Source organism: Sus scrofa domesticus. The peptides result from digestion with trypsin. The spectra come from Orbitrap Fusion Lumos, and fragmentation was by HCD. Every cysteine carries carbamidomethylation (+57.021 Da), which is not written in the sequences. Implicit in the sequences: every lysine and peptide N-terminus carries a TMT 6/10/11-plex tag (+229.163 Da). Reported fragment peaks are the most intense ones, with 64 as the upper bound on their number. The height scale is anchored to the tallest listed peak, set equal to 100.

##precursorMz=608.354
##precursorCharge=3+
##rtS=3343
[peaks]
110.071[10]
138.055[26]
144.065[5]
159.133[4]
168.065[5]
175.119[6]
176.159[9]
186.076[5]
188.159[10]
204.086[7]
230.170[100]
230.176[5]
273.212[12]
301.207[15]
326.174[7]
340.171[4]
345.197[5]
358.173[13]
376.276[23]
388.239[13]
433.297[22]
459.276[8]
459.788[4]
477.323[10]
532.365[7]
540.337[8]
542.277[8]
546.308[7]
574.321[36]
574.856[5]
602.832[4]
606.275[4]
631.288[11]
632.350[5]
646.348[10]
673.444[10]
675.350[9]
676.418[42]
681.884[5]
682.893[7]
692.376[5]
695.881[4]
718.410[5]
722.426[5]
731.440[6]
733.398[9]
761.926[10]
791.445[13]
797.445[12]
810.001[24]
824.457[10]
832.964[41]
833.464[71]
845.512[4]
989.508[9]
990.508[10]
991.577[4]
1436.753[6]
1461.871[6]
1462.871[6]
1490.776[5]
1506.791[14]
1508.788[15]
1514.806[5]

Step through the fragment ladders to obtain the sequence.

In neutral form, the 3+ precursor at m/z 608.354 has a mass of 1822.040 Da.

Series: y; read from: C-terminus; start: water plus a proton (19.018):
y1 376.276: +357.258 = K(+229.16)
y2 433.297: +57.021 = G
y3 532.365: +99.068 = V
y5 676.418: +144.053 = a gap (could be G + S, in either order)
y6 791.445: +115.027 = a gap consistent with D
Gap between the last y ion and the whole peptide (MH+): 1031.60 = a gap of unknown composition

b series | from N-terminus | start H+ (1.007):
b1 301.207: +300.200 = A with the terminal +229.16
b2 388.239: +87.032 = S
b3 459.276: +71.037 = A
b4 546.308: +87.032 = S
b5 675.350: +129.042 = E

From b 675.350, y 791.445 and the neutral mass: 357.26 = K(+229.16)

Partial sequence: ASASEK(115.027 Da)(144.053 Da)VGK.

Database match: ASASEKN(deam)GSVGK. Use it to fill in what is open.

115.027 = N(deam) (calculated 115.027)
144.053 = GS (calculated 144.053)
Total: 1822.040 Da calculated, 1822.040 Da from the precursor.

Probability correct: 0.99
What each peak is:
- y1, 376.276
- y2, 433.297
- y3, 532.365
- y5, 676.418
- y6, 791.445
- y7(2+), 574.856
- y9(2+), 682.893
- y10(2+), 718.410
- y11(2+), 761.926
- b1, 301.207
- b2, 388.239
- b3, 459.276
- b4, 546.308
- b5, 675.350
- b7(2+), 574.321
- b8(2+), 602.832
- b9(2+), 646.348
- b10(2+), 695.881
- a1, 273.212
- intact tag, 230.170